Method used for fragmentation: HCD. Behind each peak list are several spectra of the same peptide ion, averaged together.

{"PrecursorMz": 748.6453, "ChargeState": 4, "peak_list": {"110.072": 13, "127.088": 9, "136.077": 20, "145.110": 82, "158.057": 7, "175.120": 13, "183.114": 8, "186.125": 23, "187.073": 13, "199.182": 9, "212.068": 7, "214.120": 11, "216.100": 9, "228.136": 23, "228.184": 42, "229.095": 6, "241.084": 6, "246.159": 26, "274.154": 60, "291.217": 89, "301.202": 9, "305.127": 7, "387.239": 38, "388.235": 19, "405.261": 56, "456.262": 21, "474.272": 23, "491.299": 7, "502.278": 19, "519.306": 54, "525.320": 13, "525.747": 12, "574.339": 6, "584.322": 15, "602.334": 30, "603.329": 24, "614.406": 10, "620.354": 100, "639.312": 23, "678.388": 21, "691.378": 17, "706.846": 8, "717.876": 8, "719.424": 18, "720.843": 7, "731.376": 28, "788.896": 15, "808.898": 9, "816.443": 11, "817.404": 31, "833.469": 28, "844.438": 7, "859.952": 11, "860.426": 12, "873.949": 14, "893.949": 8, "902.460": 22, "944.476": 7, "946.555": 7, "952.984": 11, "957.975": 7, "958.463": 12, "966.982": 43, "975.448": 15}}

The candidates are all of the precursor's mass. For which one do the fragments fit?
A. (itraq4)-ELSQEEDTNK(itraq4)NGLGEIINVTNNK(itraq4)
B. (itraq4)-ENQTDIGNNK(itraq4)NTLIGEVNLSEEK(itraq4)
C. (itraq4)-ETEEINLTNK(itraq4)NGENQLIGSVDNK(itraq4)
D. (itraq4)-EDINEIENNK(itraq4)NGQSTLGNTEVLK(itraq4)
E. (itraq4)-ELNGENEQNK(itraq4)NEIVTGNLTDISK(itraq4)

Selected: A, (itraq4)-ELSQEEDTNK(itraq4)NGLGEIINVTNNK(itraq4).

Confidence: near certain
Assignments: 620.35 = y4, 291.22 = y1, 145.11 = whole tag, 274.15 = b1, 405.26 = y2, 519.31 = y3, 966.98 = b15(2+), 387.24 = b2, 817.40 = b12(2+), 602.33 = b4, 731.38 = b5, 833.47 = y6, 246.16 = a1, 603.33 = y4-NH3, 186.13 = int(NV-CO), 474.27 = b3, 228.14 = int(IN), 902.46 = b14(2+), 456.26 = b3-H2O, 388.24 = y2-NH3, 502.28 = y3-NH3, 719.42 = y5, 788.90 = b11(2+), 584.32 = b4-H2O, 975.45 = b7, 873.95 = b13(2+), 187.07 = int(GE), 860.43 = b6, 958.46 = b15-NH3(2+), 214.12 = int(NV), 816.44 = y6-NH3, 216.10 = int(SQ), 808.90 = b12-NH3(2+), 893.95 = b14-NH3(2+), 957.98 = b15-H2O(2+), 946.56 = y7, 229.10 = int(NN), 574.34 = a4